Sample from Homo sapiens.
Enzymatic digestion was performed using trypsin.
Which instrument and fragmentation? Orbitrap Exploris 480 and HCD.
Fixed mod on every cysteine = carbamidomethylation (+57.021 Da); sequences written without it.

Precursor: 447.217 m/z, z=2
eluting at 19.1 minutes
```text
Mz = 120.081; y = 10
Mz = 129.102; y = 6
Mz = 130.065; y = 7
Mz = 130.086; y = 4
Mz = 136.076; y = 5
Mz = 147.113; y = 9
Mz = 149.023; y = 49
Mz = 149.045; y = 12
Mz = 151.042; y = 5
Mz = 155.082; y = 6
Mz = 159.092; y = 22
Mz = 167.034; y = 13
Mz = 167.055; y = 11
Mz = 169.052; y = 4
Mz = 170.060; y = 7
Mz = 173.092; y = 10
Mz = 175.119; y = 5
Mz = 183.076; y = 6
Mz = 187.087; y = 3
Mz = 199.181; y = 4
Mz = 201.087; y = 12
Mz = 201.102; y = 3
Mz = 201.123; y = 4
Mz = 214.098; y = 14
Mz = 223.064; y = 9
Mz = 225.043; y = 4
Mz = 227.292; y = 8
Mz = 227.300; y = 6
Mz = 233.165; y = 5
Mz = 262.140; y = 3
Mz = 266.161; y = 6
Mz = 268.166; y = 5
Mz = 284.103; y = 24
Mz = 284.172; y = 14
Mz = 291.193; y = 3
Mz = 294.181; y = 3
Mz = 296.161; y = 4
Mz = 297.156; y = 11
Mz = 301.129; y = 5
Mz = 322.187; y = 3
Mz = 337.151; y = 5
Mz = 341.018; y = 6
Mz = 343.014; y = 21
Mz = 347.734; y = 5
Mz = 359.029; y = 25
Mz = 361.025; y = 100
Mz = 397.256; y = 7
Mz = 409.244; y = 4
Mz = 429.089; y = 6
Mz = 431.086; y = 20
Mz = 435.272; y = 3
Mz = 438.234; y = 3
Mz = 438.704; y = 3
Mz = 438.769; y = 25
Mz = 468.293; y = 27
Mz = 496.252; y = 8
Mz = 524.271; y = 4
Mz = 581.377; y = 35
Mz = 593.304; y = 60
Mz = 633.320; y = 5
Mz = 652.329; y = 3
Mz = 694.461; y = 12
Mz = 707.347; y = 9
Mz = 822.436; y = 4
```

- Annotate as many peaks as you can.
  175.119	y1+
496.252	y4+
593.304	y5+
297.156	y5++
707.347	y6+
301.129	b2+
284.103	b2-NH3+
438.704	p-NH3++
136.076	Y immonium
159.092	W immonium

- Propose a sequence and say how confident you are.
  1. WNPSYAR | high

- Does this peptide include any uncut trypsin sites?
  No missed sites.

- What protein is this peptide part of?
  Lactadherin (MFGE8, Q08431), residues 262 to 268.

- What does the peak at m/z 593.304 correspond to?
  Peak m/z 593.304 -> y5+: the last 5 residues (PSYAR), charge 1+.

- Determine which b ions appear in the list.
  b2.